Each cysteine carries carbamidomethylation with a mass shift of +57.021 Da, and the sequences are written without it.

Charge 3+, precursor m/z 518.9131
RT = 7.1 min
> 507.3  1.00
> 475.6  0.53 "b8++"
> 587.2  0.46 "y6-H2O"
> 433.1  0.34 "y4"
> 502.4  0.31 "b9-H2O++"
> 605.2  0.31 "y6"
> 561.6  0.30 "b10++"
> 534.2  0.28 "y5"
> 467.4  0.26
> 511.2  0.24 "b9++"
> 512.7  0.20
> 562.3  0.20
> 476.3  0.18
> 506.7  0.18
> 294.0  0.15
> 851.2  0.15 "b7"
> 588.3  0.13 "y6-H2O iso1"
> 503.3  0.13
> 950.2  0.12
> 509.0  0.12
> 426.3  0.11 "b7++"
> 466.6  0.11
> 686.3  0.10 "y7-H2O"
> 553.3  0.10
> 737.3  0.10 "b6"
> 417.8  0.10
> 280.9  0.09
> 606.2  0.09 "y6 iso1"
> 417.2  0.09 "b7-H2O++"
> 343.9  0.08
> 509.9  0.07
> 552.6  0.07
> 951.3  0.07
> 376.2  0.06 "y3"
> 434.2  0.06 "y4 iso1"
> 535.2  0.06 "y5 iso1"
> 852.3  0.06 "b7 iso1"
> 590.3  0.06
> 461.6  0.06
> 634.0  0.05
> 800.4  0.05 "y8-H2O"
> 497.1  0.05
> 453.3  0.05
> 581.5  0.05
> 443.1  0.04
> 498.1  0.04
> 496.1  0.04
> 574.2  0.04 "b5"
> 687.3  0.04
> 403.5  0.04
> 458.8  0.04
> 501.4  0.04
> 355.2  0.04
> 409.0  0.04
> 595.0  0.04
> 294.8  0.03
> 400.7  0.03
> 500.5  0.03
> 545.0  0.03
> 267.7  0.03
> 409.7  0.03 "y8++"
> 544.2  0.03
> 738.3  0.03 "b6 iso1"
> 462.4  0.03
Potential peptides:
1. SRNDTYNVATGSNR, probability 99%
Elemental formula: C61H99N23O25; Precursor mass error: -0.5 ppm; Explained intensity: 49%; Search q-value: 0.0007; Observed mass: 1553.717 Da

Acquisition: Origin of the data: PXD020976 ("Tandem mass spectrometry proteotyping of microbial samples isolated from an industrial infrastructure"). Enzyme: trypsin. These spectra were measured on LTQ Orbitrap. Fragment m/z values are accurate only to about 0.5.